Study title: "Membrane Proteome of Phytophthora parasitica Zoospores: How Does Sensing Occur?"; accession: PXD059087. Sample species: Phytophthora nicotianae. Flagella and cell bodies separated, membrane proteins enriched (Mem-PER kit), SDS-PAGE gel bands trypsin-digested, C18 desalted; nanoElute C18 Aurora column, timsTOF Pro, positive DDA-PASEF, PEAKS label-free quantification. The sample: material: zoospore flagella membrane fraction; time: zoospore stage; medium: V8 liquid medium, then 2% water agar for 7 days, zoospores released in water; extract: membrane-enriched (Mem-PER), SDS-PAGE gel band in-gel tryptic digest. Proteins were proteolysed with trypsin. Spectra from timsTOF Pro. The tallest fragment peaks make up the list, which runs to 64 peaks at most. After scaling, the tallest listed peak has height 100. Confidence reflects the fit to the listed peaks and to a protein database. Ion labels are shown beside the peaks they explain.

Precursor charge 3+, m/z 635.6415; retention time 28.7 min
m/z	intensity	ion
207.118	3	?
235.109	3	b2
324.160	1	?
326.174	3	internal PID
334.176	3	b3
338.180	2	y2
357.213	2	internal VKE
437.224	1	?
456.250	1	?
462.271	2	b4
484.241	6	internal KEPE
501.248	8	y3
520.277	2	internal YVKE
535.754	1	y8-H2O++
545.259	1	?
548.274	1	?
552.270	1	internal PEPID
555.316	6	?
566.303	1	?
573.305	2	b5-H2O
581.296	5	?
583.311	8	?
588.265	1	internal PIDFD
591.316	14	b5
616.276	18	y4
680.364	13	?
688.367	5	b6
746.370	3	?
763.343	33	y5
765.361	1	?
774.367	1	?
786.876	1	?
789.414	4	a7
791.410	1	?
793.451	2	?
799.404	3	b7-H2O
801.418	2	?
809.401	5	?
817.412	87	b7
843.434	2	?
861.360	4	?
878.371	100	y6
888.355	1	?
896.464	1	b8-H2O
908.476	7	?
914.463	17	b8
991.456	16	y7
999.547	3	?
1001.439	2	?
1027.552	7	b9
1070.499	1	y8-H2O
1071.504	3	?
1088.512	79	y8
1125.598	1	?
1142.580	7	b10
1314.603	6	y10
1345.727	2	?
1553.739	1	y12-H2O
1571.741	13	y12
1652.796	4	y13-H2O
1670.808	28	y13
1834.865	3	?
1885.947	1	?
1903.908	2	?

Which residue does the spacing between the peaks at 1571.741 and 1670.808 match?
With a residue mass of 99.068, valine (V) matches the gap of 99.067.

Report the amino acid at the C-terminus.
Arginine [R].

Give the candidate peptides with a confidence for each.
AYVKEPEPIDFDYYR
Posterior probability: 99%
Other contenders: -